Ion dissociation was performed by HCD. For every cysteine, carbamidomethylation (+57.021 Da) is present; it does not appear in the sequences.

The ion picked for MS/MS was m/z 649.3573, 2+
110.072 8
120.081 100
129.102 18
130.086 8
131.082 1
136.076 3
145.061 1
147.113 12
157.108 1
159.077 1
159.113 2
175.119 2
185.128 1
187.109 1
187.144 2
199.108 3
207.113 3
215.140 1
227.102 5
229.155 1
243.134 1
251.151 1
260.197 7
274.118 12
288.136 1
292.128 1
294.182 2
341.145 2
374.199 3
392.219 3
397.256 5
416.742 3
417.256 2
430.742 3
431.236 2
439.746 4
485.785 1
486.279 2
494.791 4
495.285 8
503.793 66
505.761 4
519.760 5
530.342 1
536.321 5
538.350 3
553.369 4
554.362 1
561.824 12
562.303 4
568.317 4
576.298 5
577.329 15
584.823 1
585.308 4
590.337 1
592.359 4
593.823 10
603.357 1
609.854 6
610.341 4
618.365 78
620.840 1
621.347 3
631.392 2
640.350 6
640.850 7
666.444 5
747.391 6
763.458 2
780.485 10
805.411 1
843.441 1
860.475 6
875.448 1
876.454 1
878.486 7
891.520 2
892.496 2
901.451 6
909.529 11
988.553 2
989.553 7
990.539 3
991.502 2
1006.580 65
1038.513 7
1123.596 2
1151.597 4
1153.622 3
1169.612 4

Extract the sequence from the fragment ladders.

Given a precursor m/z of 649.3573 and a charge of 2+, the neutral mass equals 1296.700 Da.

y ladder, starting at 19.018 for water plus a proton, read from the C-terminus:
y1 147.113: +128.095 = K
y2 260.197: +113.084 = L/I
y3 397.256: +137.059 = H
y5 666.444: +269.188 = a gap that may be L/I + R (this step gives no order)
y6 780.485: +114.041 = N
y7 909.529: +129.044 = E
y8 1006.580: +97.051 = P
Last y ion to whole peptide (MH+): 291.13 = a gap that may be Q + Y (this step gives no order)

In the b series, reading runs from the N-terminus and begins at a proton (1.007):
b2 145.061: +144.054 = a gap that may be G + S (this step gives no order)
b3 292.128: +147.067 = F
b(n) 901.451: +609.323 = a gap (residues unknown)
b(n) 1038.513: +137.062 = H
b(n) 1151.597: +113.084 = L/I
Gap between the last b ion and the whole peptide (MH+, less water): 128.10 = K

From these steps alone: {144.054}FPEN{269.188}HLK. L = Leu or Ile.

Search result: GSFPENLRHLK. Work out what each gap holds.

144.054 = GS (calculated 144.053)
269.188 = LR (calculated 269.185)
Whole peptide: calculated 1296.694 Da, measured 1296.700.

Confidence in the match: 0.99
Interpreted peaks:
- y1, 147.11
- y2, 260.20
- y3, 397.26
- y5, 666.44
- y6, 780.49
- y7, 909.53
- y8, 1006.58
- y8++, 503.79
- y9++, 577.33
- y10++, 620.84
- b2, 145.06
- b3, 292.13
- b8, 901.45
- b9, 1038.51
- b9++, 519.76
- b10, 1151.60
- b10++, 576.30
- y1-H2O, 129.10
- y1-NH3, 130.09
- y6-NH3, 763.46
- y7-H2O, 891.52
- y7-NH3, 892.50
- y8-NH3, 989.55
- y8-H2O++, 494.79
- y8-NH3++, 495.29
- y9-H2O++, 568.32
- b3-H2O, 274.12
- a10, 1123.60
- p-H2O++, 640.35
- internal PE-CO, 199.11
- internal PE, 227.10
- internal HL, 251.15
- internal PEN, 341.15
- internal PENLRH, 747.39
- immonium H, 110.07
- immonium F, 120.08
- p-H2O++ M+1, 640.85